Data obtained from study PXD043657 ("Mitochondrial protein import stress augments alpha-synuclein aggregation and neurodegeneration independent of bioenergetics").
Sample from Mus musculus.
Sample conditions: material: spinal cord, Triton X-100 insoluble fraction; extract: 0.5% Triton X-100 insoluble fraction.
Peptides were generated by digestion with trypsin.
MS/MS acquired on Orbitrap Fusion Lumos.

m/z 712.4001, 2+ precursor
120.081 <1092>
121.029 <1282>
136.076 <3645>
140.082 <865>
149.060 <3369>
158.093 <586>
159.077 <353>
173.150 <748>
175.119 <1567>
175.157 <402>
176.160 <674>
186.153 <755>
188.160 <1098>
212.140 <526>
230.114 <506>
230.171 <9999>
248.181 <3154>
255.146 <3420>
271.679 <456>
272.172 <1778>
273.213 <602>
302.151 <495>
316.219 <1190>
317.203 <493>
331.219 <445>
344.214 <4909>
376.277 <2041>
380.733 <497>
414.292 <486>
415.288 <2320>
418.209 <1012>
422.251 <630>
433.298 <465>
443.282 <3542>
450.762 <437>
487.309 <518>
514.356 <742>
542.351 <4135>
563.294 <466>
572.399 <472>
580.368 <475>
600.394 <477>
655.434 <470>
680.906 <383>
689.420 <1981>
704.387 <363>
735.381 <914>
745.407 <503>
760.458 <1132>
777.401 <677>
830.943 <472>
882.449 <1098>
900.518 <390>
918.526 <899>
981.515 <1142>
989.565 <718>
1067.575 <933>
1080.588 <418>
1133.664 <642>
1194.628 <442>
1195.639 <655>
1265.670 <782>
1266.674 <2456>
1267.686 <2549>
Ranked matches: {"(tmt)-NVVFATGAYPR": "99%"}
PTMs: a TMT 6/10/11-plex tag on the N-terminus; Precursor error: +2.4 ppm; Share of listed intensity explained: 60%; Bond coverage: 10 of 10; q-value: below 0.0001; Organism: Mus musculus; Neutral mass: 1422.786 Da
Ion assignments:
ion	m/z
F immonium	120.081
Y immonium	136.076
y1-NH3	158.093
TG internal	159.077
y1	175.119
ATG internal	230.114
tag ion	230.171
y2-NH3	255.146
y2	272.172
a1	316.219
b1	344.214
a2	415.288
y3-NH3	418.209
b2	443.282
a3	514.356
b3	542.351
y5	563.294
b4	689.420
y7	735.381
b5	760.458
y8	882.449
b7-H2O	900.518
b7	918.526
y9	981.515
b8	989.565
y10	1080.588